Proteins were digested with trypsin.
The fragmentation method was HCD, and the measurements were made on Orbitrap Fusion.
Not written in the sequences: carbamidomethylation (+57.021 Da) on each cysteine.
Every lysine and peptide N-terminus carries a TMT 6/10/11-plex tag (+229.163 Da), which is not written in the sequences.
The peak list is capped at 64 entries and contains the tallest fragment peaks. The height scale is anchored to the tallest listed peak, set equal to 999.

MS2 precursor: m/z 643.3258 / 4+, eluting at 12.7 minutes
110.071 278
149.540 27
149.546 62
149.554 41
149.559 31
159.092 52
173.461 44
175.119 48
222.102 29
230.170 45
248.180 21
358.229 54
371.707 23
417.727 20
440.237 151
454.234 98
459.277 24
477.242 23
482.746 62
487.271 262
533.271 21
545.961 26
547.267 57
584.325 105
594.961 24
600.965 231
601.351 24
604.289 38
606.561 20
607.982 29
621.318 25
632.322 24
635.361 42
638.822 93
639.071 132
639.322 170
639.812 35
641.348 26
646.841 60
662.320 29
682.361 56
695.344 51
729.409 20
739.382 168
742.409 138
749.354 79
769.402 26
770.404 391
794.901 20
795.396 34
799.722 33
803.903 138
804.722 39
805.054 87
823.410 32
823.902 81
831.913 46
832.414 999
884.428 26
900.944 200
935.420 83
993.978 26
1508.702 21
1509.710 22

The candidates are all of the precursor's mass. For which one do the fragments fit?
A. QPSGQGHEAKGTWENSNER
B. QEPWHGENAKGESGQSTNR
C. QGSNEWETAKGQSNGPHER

Answer: B

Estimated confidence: 0.99
Labelled peaks:
mz,ion
175.12,y1
477.24,y4
662.32,y6
749.35,y7
935.42,y9
646.84,y10++
682.36,y11++
739.38,y12++
803.90,y13++
832.41,y14++
900.94,y15++
600.97,y15+++
993.98,y16++
695.34,y17+++
358.23,b1
487.27,b2
584.33,b3
770.40,b4
454.23,b5++
482.75,b6++
547.27,b7++
604.29,b8++
639.81,b9++
545.96,b10+++
607.98,b12+++
794.90,y13-H2O++
795.40,y13-NH3++
823.41,y14-H2O++
823.90,y14-NH3++
459.28,a2
742.41,a4
638.82,parent-H2O++++
639.07,parent-NH3++++
110.07,immonium H
159.09,immonium W
230.17,whole tag
639.32,parent-NH3++++ iso1